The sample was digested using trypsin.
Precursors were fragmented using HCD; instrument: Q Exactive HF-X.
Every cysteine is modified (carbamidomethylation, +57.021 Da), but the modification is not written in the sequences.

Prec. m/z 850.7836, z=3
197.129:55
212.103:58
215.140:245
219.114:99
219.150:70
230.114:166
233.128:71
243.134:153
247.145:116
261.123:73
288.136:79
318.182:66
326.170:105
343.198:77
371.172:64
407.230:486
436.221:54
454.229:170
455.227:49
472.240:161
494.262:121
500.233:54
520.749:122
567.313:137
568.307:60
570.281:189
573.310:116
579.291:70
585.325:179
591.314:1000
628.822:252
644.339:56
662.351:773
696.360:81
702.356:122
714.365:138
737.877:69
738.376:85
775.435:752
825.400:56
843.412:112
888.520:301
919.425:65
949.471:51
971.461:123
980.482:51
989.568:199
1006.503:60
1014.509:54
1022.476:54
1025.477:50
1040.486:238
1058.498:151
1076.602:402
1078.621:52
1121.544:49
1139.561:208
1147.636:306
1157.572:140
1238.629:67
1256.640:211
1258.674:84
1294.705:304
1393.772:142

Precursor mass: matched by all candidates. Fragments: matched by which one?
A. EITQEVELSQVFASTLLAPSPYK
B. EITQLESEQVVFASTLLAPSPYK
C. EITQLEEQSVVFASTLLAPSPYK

Final answer: C, EITQLEEQSVVFASTLLAPSPYK.

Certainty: 99%
Assignments: y3+ +PYK = 407.230, y4+ +S = 494.262, y5+ +P = 591.314, y6+ +A = 662.351, y7+ +L = 775.435, y8+ +L = 888.520, y9+ +T = 989.568, y10+ +S = 1076.602, y11+ +A = 1147.636, y12+ +F = 1294.705, y13+ +V = 1393.772, b2+ +EI = 243.134, b4+ +TQ = 472.240, b5+ +L = 585.325, b6+ +E = 714.365, b7+ +E = 843.412, b8+ +Q = 971.461, b9+ +S = 1058.498, b10+ +V = 1157.572, b11+ +V = 1256.640, y5-H2O+ = 573.310, y6-H2O+ = 644.339, b3-H2O+ = 326.170, b4-H2O+ = 454.229, b5-H2O+ = 567.313, b6-H2O+ = 696.360, b7-H2O+ = 825.400, b9-H2O+ = 1040.486, b10-H2O+ = 1139.561, b11-H2O+ = 1238.629, a2+ = 215.140, int. TQ-H2O = 212.103, int. FA = 219.114, int. VF-CO = 219.150, int. TQ = 230.114, int. PY-CO = 233.128, int. VF = 247.145, int. PY = 261.123, int. VFA = 318.182, int. ITQ = 343.198, int. QLEE = 500.233